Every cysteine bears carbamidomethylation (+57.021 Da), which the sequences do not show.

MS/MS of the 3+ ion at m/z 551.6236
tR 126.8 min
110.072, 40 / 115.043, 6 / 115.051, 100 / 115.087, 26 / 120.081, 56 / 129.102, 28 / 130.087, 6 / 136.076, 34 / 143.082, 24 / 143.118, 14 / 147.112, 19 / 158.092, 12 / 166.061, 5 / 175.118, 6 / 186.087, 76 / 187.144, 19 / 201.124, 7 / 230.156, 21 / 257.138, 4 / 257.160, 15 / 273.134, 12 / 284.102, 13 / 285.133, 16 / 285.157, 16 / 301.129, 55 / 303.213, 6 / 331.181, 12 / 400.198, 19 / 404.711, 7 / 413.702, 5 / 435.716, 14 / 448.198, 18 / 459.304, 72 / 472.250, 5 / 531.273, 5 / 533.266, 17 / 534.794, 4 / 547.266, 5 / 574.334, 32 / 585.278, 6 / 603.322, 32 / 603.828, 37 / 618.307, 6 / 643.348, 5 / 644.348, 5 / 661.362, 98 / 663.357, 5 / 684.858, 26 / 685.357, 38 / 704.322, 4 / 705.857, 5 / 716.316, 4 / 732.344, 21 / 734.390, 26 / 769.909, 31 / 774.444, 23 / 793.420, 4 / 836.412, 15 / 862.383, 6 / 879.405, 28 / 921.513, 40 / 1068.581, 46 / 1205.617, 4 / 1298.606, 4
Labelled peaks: immonium H 110.072, b1 115.051, immonium F 120.081, y1-H2O 129.102, y1-NH3 130.087, immonium Y 136.076, y1 147.112, a2 158.092, b2 186.087, internal IS 201.124, y4²⁺ 230.156, internal HF-CO 257.138, a3 257.160, internal YH-CO 273.134, internal HF 285.133, b3 285.157, internal YH 301.129, y2 303.213, y6²⁺ 331.181, internal VYH 400.198, internal YHF 448.198, y4 459.304, y9²⁺ 534.794, internal VYHF 547.266, y5 574.334, b5 585.278, y10²⁺ 603.322, y10²⁺ 13C 603.828, y6-H2O 643.348, y6 661.362, y11²⁺ 684.858, y11²⁺ 13C 685.357, b6 732.344, y12²⁺ 734.390, y13²⁺ 769.909, y7 774.444, b7 879.405, y8 921.513, y9 1068.581
Call: [Carbamyl]-AAVYHFFISDGVRK, very likely
Molecular formula: C77H113N21O20 | Monoisotopic mass: 1651.8471 Da | Mass error: +1.1 ppm | Bonds covered: 12 of 13 | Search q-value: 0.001 | Observed mass: 1651.849 Da

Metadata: Species: Macaca mulatta. CSF (50 µL) digested with LysC and trypsin by FASP, desalted on C18 STAGE tips. 1 µg peptides on EASY-nLC 1000, 50 cm C18 column, 270 min gradient, Q Exactive, top 10 fragmentation, label-free quantification. The digesting enzyme was trypsin. Fragmentation by HCD; spectra measured on Q Exactive.